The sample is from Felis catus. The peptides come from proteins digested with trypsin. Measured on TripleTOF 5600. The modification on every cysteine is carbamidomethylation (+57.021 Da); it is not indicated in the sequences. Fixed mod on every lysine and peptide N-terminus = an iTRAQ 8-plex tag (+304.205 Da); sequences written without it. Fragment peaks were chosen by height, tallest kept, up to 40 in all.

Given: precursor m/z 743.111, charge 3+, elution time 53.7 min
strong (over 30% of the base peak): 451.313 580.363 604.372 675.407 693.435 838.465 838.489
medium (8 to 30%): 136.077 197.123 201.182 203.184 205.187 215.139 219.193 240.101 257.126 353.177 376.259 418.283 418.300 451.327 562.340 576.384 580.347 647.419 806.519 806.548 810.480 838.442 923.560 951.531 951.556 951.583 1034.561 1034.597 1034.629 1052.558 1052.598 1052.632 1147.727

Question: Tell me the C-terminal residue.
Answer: Lysine, i.e. K.

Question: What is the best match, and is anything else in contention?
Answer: LWAYLTIQQLLEK, secure, 99%

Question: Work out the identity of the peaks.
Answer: 136.077 imm Y | 215.139 internal LT | 418.300 b1 | 451.313 y1 | 562.340 y2-H2O | 576.384 a2 | 580.363 y2 | 604.372 b2 | 647.419 a3 | 675.407 b3 | 693.435 y3 | 806.519 y4 | 838.465 b4 | 923.560 a5 | 951.556 b5 | 1034.597 b6-H2O | 1052.598 b6